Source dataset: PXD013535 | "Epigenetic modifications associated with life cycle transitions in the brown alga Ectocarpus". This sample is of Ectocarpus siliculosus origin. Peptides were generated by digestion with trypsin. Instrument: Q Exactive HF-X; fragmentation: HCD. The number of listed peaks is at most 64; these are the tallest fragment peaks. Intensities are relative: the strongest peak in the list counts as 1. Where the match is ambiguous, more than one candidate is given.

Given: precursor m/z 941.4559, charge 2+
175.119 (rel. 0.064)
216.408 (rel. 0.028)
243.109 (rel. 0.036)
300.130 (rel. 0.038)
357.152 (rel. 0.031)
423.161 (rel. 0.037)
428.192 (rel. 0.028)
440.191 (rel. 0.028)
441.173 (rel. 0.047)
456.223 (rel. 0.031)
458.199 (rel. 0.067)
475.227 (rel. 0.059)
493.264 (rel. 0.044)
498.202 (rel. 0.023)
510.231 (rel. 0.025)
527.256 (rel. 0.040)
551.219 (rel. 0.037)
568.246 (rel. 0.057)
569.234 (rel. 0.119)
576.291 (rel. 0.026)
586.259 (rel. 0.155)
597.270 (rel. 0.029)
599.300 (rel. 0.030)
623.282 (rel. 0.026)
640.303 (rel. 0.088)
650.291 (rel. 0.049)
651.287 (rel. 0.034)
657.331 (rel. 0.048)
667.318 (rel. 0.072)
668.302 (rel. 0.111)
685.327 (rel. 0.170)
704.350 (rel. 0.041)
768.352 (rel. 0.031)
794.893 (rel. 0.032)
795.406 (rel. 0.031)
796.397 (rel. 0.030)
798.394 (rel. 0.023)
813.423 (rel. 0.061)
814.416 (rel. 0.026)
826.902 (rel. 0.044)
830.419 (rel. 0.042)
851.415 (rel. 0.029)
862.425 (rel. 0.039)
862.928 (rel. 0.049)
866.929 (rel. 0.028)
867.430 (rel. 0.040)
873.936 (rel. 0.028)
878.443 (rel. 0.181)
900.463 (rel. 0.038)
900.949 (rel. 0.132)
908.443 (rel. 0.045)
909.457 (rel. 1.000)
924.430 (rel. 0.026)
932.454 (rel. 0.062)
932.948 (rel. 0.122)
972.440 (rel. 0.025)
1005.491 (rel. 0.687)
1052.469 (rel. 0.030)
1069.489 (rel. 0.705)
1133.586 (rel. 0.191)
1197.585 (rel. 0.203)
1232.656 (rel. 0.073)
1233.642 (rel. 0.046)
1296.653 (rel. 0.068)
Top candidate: ASAGGNQVKPGFQM[+15.9949]GGGFR
P(correct): 99%
Could also be: -
Modifications: oxidation on M14
Formula: C80H124N26O25S
Theoretical neutral mass: 1880.8952 Da
Precursor mass error: +1.1 ppm
Matched intensity: 80%
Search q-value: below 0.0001
Taxon: Ectocarpus siliculosus
Stretches of unproven order: A1-S2, G5-N6, G11-F12, Q13-F18
What each peak is:
- y1, 175.119
- internal NQ, 243.109
- internal GNQ, 300.130
- internal GGNQ, 357.152
- b6-H2O, 440.191
- b6-NH3, 441.173
- b6, 458.199
- b7-H2O, 568.246
- b7-NH3, 569.234
- y6-CH4SO, 576.291
- b7, 586.259
- y11++, 599.300
- a8, 657.331
- b8-H2O, 667.318
- b8-NH3, 668.302
- b8, 685.327
- y13-NH3++, 704.350
- y7, 768.352
- b9-H2O, 795.406
- b9-NH3, 796.397
- y15++, 798.394
- b9, 813.423
- y16++, 826.902
- y17-CH4SO++, 830.419
- y8-CH4SO, 851.415
- y17++, 862.425
- y17++ isotope, 862.928
- y9-CH4SO, 908.443
- precursor-CH4SO++, 909.457
- precursor-H2O++, 932.454
- precursor-NH3++, 932.948
- y9, 972.440
- y10-CH4SO, 1005.491
- y10-NH3, 1052.469
- y10, 1069.489
- y11-CH4SO, 1133.586
- y11, 1197.585
- y12-CH4SO, 1232.656
- y12, 1296.653